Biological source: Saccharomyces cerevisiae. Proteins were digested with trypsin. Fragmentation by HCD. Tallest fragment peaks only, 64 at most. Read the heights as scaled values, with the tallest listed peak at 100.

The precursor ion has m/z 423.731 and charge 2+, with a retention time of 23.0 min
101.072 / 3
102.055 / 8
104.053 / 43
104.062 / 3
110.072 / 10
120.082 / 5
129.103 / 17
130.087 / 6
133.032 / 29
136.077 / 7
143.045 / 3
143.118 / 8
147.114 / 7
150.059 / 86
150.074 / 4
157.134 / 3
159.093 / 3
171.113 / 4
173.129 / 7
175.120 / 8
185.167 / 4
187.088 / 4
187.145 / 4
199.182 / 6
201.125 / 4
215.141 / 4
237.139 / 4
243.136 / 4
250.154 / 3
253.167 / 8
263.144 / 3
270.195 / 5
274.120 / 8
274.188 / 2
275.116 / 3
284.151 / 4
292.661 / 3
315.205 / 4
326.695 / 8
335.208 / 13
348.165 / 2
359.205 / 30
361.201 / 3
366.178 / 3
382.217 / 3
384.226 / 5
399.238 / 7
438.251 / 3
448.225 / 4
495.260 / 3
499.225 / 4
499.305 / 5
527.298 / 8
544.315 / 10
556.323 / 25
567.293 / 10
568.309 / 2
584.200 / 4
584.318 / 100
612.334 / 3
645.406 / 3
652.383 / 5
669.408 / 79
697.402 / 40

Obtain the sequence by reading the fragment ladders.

Since the precursor at m/z 423.731 has charge 2+, its neutral mass is 845.447 Da.

From the C-terminus, the y series, with water plus one proton (19.018) as its origin:
y1 150.059: +131.041 = M
y2 263.144: +113.085 = L/I
y4 448.225: +185.081 = a gap that fits A + N, or G + Q (order open)
Subtract the last y ion from the whole peptide (MH+): 398.23 = a stretch of undetermined residues

b-ion series, N-terminus onward, starting at 1.007 (a proton):
b2 270.195: +269.188 = a gap that fits L/I + R (order open)
b3 399.238: +129.043 = E
b4 527.298: +128.060 = Q
b5 584.318: +57.020 = G
b6 697.402: +113.084 = L/I
Taking water and the last b ion from MH+ leaves 131.04 = M

Sequence with mass gaps: [269.188 Da]EQGLM. Mass does not tell L from I, so L stands for either.

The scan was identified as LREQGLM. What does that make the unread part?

LR accounts for the 269.188 gap (calc. 269.185).
The whole peptide comes to 845.443 Da, against 845.447 measured.

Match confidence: highly likely, 95%
Fragment annotation: 101.072 is Imm-Q, 102.055 is Imm-E, 104.053 is Imm-M, 143.118 is internal-GL-CO, 150.059 is y1+, 171.113 is internal-GL, 253.167 is b2-NH3+, 263.144 is y2+, 270.195 is b2+, 284.151 is b5-NH3++, 292.661 is b5++, 399.238 is b3+, 448.225 is y4+, 499.305 is a4+, 527.298 is b4+, 556.323 is a5+, 567.293 is b5-NH3+, 584.318 is b5+, 669.408 is a6+, 697.402 is b6+